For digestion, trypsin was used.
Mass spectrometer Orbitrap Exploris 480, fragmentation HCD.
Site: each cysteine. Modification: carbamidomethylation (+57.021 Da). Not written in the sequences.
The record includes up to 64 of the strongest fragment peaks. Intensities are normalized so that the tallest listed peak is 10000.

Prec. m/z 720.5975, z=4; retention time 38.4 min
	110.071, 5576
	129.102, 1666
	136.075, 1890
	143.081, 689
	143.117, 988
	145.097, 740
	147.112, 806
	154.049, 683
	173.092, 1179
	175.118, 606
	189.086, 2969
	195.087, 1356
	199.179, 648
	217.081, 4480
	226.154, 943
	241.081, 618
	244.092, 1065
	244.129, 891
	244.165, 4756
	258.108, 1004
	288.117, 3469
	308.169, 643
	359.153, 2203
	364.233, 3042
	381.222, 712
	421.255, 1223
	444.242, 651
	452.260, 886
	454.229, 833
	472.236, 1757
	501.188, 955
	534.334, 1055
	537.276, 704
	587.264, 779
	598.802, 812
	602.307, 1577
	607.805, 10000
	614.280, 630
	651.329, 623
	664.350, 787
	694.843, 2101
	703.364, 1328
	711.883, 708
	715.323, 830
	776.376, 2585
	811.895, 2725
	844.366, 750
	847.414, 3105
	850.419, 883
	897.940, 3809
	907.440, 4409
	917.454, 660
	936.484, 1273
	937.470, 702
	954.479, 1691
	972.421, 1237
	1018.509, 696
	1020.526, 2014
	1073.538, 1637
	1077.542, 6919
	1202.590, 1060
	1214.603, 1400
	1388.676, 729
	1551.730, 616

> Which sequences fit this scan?
SEAALDQEQITAAYSVEHNQLEAHPK
Certainty: high, 99%

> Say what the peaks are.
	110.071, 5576 immonium H
	129.102, 1666 y1-18
	136.075, 1890 immonium Y
	143.081, 689 int(AA)
	143.117, 988 unknown
	145.097, 740 int(TA-28)
	147.112, 806 y1
	154.049, 683 unknown
	173.092, 1179 int(TA)
	175.118, 606 unknown
	189.086, 2969 a2
	195.087, 1356 unknown
	199.179, 648 unknown
	217.081, 4480 b2
	226.154, 943 y2-18
	241.081, 618 unknown
	244.092, 1065 int(DQ)
	244.129, 891 int(TAA)
	244.165, 4756 y2
	258.108, 1004 int(QE)
	288.117, 3469 b3
	308.169, 643 unknown
	359.153, 2203 b4
	364.233, 3042 unknown
	381.222, 712 y3
	421.255, 1223 unknown
	444.242, 651 a5
	452.260, 886 y4
	454.229, 833 b5-18
	472.236, 1757 b5
	501.188, 955 int(DQEQ)
	534.334, 1055 unknown
	537.276, 704 y9(2+)
	587.264, 779 b6
	598.802, 812 unknown
	602.307, 1577 unknown
	607.805, 10000 unknown
	614.280, 630 unknown
	651.329, 623 y11(2+)
	664.350, 787 unknown
	694.843, 2101 y12(2+)
	703.364, 1328 unknown
	711.883, 708 unknown
	715.323, 830 b7
	776.376, 2585 y13(2+)
	811.895, 2725 y14(2+)
	844.366, 750 b8
	847.414, 3105 y15(2+)
	850.419, 883 unknown
	897.940, 3809 y16(2+)
	907.440, 4409 unknown
	917.454, 660 unknown
	936.484, 1273 y8
	937.470, 702 unknown
	954.479, 1691 y17(2+)
	972.421, 1237 b9
	1018.509, 696 y18(2+)
	1020.526, 2014 unknown
	1073.538, 1637 y9
	1077.542, 6919 unknown
	1202.590, 1060 y10
	1214.603, 1400 unknown
	1388.676, 729 y12
	1551.730, 616 y13
Probable second peptide in the scan: ILHGLGFTPAMQR [z=2] - y1 175.118, b3 364.233, b4 421.255, b5 534.334, y5 602.307, y7 850.419, y8 907.440, y9 1020.526, y10 1077.542, y11 1214.603